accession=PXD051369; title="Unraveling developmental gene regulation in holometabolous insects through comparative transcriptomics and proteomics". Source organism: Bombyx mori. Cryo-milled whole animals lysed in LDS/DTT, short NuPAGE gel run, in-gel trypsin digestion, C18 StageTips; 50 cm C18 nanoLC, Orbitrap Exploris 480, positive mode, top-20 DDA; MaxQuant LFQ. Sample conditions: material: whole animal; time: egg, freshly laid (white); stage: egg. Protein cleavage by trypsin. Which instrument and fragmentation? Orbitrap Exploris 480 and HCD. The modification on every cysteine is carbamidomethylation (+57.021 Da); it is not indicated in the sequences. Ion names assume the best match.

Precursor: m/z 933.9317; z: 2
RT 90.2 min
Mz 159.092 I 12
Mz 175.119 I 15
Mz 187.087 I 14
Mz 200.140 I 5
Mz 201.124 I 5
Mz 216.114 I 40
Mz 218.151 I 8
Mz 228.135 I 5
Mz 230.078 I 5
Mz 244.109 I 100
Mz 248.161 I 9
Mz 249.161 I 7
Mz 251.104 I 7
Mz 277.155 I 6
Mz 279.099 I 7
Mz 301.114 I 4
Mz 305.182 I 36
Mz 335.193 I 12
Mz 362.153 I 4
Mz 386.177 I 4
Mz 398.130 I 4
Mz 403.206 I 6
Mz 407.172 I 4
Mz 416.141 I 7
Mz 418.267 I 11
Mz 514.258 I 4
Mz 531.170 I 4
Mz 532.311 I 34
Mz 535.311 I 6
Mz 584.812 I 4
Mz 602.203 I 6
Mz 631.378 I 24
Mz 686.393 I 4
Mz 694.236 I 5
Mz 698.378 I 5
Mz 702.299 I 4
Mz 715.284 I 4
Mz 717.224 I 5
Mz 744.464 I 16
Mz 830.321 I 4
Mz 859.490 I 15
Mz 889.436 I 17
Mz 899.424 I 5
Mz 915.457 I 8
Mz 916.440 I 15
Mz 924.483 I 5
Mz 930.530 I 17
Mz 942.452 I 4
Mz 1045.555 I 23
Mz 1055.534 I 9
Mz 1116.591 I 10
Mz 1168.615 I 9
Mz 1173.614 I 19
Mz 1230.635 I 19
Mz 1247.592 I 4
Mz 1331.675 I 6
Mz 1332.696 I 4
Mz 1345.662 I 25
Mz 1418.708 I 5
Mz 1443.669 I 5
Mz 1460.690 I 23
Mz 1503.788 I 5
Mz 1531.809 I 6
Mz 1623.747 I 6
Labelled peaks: y2 = 218.151, y3 = 305.182, y4 = 418.267, y5 = 532.311, y6 = 631.378, y7 = 744.464, y8 = 859.490, y9 = 930.530, y10 = 1045.555, y11 = 1116.591, y12 = 1173.614, y13 = 1230.635, y14 = 1345.662, y15 = 1460.690, y16 = 1623.747, b2 = 244.109, b3 = 407.172, y2-H2O = 200.140, y2-NH3 = 201.124, y15-NH3 = 1443.669, a2 = 216.114, NI internal = 228.135, N[Deamidated]GG internal = 230.078, YD-CO internal = 251.104, YD internal = 279.099, N[Deamidated]GGA internal = 301.114, imm(W) = 159.092
Sequences that fit:
  GWYDN[Deamidated]GGADADIVNISAK: confident, 99%
Formula: C81H119N21O30
Calculated mass: 1865.8432 Da
Error: +3.0 ppm
Share of listed intensity explained: 67%
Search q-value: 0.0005
Protein: Replication protein A subunit (BmRPA1, Q5TLD3)
Order not shown by the fragments: G1-W2, A17-K18